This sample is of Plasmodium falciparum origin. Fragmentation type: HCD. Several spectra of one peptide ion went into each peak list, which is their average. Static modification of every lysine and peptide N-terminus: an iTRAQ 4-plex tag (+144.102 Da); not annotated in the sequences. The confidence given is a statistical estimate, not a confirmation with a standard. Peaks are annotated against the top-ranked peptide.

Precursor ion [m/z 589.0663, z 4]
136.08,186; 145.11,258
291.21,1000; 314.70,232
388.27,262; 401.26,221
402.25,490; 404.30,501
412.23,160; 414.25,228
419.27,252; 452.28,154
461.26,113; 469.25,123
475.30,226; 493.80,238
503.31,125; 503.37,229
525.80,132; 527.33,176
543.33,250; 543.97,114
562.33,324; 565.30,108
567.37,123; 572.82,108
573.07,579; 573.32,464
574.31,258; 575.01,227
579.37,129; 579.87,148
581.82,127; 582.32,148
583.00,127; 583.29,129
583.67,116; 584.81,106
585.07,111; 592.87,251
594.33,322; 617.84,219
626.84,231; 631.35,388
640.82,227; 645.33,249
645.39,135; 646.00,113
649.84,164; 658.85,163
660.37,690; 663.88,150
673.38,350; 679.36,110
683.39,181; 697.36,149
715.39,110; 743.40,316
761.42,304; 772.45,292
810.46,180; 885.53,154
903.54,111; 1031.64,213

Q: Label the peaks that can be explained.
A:
136.08,immonium Y
145.11,intact tag
291.21,y1+
401.26,y2-H2O+
402.25,y2-NH3+
414.25,b3-H2O+
419.27,y2+
452.28,y5++
493.80,y6-CH4SO++
525.80,y6++
527.33,b4-H2O+
562.33,y7-CH4SO++
565.30,y11+++
573.07,prec-CH4SO++++
573.32,prec-CH4SO++++ M+1
584.81,prec-NH3++++
585.07,prec-NH3++++ M+1
594.33,y7++
626.84,y8-CH4SO++
631.35,y4+
649.84,y8-H2O++
658.85,y8++
660.37,b5+
683.39,y9-CH4SO++
715.39,y9++
743.40,b6-H2O+
761.42,b6+
903.54,y5+

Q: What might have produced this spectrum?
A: SISLDTYIEHM[+15.9949]KPDQK
Est. probability: 0.99